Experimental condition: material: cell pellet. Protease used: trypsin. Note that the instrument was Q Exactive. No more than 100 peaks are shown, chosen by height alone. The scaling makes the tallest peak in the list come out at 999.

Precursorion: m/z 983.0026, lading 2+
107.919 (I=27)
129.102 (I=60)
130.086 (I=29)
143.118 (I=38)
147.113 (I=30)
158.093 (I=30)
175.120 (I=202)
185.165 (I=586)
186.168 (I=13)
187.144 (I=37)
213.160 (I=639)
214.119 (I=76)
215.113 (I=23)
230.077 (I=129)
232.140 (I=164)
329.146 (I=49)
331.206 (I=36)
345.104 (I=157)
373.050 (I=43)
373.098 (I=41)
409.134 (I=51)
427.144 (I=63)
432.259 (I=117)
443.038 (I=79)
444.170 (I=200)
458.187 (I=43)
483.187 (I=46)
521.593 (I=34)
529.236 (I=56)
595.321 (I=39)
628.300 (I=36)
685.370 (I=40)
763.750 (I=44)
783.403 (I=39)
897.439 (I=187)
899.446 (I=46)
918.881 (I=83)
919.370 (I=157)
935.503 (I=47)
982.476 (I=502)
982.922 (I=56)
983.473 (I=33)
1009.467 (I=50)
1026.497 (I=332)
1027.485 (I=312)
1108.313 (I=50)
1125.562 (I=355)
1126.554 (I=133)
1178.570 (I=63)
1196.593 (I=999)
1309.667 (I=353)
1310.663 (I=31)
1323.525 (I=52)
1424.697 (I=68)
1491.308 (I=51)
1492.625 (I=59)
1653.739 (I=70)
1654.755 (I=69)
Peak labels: 158.093 [y1-NH3], 175.120 [y1], 185.165 [a2], 186.168 [a2 isotope], 213.160 [b2], 214.119 [internal VN], 215.113 [y2-NH3], 230.077 [internal ND], 232.140 [y2], 329.146 [internal VND], 331.206 [y3], 345.104 [internal NDD], 432.259 [y4], 444.170 [internal VNDD], 458.187 [internal NDDI], 595.321 [y5], 783.403 [y7], 897.439 [y8], 1009.467 [y9-NH3], 1026.497 [y9], 1125.562 [y10], 1178.570 [y11-H2O], 1196.593 [y11], 1309.667 [y12], 1310.663 [y12 isotope], 1424.697 [y13], 1653.739 [y15], 1654.755 [y15 isotope]
Candidate peptides:
1. VIVNDDIAVENSTYTVGR [99%]
Mods: none
Molecular formula: C84H137N23O31
Monoisotopic mass: 1963.9851 Da
Share of listed intensity explained: 69%
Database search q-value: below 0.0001
Protein: Dihydroxyacetone kinase subunit DhaK (dhaK, A0A0B7H1D8)
Protein positions: 129-146
Order taken from the database: V1-I2, N4-D5, S12-T13